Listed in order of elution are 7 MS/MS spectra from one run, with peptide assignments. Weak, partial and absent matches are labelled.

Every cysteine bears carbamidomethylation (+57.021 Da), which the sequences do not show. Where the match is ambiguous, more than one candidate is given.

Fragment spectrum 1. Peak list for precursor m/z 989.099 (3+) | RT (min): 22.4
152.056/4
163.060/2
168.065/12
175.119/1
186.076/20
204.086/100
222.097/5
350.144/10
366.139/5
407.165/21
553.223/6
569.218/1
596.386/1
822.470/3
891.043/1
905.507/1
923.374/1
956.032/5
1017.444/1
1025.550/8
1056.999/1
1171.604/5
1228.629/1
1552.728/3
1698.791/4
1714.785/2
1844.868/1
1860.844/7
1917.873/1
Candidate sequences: unknown

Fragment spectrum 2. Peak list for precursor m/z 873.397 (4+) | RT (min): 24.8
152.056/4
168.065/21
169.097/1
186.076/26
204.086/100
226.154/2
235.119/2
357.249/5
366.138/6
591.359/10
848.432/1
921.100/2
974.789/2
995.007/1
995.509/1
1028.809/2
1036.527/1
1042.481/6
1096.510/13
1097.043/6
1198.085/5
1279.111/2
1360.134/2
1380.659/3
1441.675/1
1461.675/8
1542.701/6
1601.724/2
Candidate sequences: unidentified

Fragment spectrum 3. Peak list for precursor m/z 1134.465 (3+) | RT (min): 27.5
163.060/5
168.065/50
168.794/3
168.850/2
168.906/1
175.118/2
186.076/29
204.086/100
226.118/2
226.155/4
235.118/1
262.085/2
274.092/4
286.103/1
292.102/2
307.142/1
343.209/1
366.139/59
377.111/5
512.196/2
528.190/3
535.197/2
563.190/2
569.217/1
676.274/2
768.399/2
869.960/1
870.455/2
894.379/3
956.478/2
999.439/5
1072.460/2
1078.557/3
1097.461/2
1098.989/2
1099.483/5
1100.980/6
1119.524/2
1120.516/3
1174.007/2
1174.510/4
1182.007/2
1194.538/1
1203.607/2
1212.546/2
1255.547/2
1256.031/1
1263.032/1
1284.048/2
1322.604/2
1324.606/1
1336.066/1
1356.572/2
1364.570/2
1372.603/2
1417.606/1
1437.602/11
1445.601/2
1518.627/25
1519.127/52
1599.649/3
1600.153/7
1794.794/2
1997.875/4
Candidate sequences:
1. TCDWLPKPNMSASCK with an N-glycan of about 1607 Da, composition not settled (0.90)
Marked peaks: HexNAc-2H2O oxonium (168.065), HexNAc-H2O oxonium (186.076), HexNAc oxonium (204.086), int. PK (226.155), b2 (262.085), y2 (307.142), HexHexNAc oxonium (366.139), b3 (377.111), HexHexNAcFuc oxonium (512.196), Hex2HexNAc oxonium (528.190), a4 (535.197), b4 (563.190), b5 (676.274), y8 (894.379), Y1^2 (999.439), Y1+Fuc^2 (1072.460), Y2^2 (1100.980), y10 (1119.524), Y2+Fuc^2 (1174.007), Y2+Fuc^2 iso1 (1174.510), Y3^2 (1182.007), Y4^2 (1263.032), Y0 (1794.794), Y1 (1997.875)

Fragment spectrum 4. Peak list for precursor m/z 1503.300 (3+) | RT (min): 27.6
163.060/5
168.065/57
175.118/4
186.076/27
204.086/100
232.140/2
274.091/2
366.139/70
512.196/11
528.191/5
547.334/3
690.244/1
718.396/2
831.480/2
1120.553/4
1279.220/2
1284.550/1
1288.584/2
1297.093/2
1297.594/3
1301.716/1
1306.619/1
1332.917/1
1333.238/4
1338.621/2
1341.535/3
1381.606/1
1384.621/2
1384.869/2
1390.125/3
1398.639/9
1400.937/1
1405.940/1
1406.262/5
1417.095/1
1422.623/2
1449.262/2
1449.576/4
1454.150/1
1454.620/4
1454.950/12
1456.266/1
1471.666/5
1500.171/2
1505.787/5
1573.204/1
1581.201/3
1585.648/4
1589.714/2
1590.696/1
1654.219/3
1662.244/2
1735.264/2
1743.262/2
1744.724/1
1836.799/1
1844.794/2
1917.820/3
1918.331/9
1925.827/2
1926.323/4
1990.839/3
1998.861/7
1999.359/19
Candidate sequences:
1. QLSCVANQNGSQADCELGNPFKR, glycosylated (about 1915 Da of glycan, composition uncertain) (0.90)
Marked peaks: HexNAc-2H2O oxonium (168.065), y1 (175.118), HexNAc-H2O oxonium (186.076), HexNAc oxonium (204.086), HexHexNAc oxonium (366.139), HexHexNAcFuc oxonium (512.196), Hex2HexNAc oxonium (528.191), y4 (547.334), y6 (718.396), y7 (831.480), y9 (1120.553), Y0^2 (1297.093), Y0^2 iso1 (1297.594), y11 (1306.619), Y1^2 (1398.639), Y1+Fuc^2 (1471.666), Y2^2 (1500.171), Y2+Fuc^2 (1573.204), Y3^2 (1581.201), Y5^2 (1743.262)

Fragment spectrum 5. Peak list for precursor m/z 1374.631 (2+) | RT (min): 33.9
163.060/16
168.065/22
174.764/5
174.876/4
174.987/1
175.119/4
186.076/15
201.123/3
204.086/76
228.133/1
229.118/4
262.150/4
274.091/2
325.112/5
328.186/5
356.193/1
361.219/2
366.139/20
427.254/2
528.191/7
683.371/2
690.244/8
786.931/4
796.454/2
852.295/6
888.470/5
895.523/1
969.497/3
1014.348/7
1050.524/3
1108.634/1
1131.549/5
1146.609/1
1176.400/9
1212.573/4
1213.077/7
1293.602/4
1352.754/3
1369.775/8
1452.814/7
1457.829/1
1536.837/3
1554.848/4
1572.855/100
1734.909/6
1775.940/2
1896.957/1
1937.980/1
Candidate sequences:
1. DLVVQQLVN(HexNAc2Hex6)VSR (0.90)
Chemical formula: C111H190N20O59
Backbone bonds with an ion: 9 of 11
Marked peaks: HexNAc-2H2O oxonium (168.065), y1 (175.119), HexNAc-H2O oxonium (186.076), a2 (201.123), HexNAc oxonium (204.086), int. VQ (228.133), b2 (229.118), y2 (262.150), b3 (328.186), int. VQQ (356.193), y3 (361.219), HexHexNAc oxonium (366.139), b4 (427.254), Hex2HexNAc oxonium (528.191), b6 (683.371), Y1^2 (786.931), b7 (796.454), Y2^2 (888.470), b8 (895.523), Y3^2 (969.497), Y4^2 (1050.524), b10 (1108.634), Y5^2 (1131.549), Y0 (1369.775), Y1 (1572.855), Y2 (1775.940), Y3 (1937.980)

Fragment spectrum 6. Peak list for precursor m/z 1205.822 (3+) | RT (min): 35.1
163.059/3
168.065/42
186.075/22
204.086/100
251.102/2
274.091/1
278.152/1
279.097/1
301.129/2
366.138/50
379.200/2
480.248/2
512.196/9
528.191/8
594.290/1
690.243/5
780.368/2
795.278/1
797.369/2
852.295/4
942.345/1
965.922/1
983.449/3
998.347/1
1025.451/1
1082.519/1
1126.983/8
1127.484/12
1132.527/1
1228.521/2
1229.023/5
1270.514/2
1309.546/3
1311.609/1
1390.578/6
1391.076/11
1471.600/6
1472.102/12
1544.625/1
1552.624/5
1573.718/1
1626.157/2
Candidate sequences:
1. DYGSQEDFTQVWN(HexNAc3Hex5Fuc1)TTMK (0.90)
Chemical formula: C149H227N25O76S
Backbone bonds with an ion: 8 of 16
Marked peaks: HexNAc-2H2O oxonium (168.065), HexNAc-H2O oxonium (186.075), HexNAc oxonium (204.086), a2 (251.102), y2 (278.152), b2 (279.097), int. WN (301.129), HexHexNAc oxonium (366.138), y3 (379.200), y4 (480.248), HexHexNAcFuc oxonium (512.196), Hex2HexNAc oxonium (528.191), y5 (594.290), y6 (780.368), b7 (795.278), b8 (942.345), Y0^2 (1025.451), Y1^2 (1126.983), Y1^2 iso1 (1127.484), Y2^2 (1228.521), Y2^2 iso1 (1229.023), b11 (1270.514), Y3^2 (1309.546), Y4^2 (1390.578), Y4^2 iso1 (1391.076), Y5^2 (1471.600), Y5^2 iso1 (1472.102), b13-18 (1552.624)

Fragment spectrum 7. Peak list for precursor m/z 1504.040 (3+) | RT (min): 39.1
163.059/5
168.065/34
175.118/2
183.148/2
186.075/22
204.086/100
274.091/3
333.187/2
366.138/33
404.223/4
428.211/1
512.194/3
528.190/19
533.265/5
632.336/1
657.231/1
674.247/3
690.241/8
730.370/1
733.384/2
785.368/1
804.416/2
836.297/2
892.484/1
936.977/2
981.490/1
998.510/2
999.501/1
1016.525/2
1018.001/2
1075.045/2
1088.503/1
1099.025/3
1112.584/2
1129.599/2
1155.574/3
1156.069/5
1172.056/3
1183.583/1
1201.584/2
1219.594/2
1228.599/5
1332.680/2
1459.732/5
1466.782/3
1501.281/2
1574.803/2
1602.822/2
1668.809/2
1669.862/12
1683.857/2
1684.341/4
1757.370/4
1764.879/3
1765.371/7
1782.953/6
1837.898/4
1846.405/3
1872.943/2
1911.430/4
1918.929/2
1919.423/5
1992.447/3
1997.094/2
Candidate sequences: no confident match

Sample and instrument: enzyme=trypsin. The fragmentation method was HCD.